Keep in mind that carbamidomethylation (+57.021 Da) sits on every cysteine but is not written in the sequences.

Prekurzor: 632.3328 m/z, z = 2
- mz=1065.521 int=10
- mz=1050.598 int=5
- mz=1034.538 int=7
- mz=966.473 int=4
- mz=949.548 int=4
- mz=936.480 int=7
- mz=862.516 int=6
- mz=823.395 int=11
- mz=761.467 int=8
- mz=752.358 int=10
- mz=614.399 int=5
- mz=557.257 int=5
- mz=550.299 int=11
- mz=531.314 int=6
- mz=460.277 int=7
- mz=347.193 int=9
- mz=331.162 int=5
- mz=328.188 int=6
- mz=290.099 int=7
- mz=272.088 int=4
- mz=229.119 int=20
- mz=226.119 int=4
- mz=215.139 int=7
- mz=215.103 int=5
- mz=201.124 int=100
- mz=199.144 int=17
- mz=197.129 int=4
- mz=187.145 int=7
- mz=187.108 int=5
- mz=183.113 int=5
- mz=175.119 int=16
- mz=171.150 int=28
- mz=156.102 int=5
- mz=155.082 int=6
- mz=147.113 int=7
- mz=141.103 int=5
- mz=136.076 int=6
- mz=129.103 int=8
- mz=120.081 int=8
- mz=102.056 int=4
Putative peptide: VVELASDFLDR (99%)
PTMs: none
Formula: C56H90N14O19
Error: +0.3 ppm
Bond coverage: 6 of 10
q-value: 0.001
Observed mass: 1262.651 Da
Specificity: one end was not made by the enzyme
Ions assigned: imm E at 102.056, imm F at 120.081, a2 at 171.150, y1 at 175.119, b2 at 199.144, b3 at 328.188, y4 at 550.299, y6 at 752.358, y7 at 823.395, y8 at 936.480, y9 at 1065.521

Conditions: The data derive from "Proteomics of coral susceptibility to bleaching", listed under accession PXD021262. The sample: organism: Montipora capitata; material: coral tissue and skeletal matrix. The enzyme used for digestion was trypsin. Measured on Q Exactive (HCD).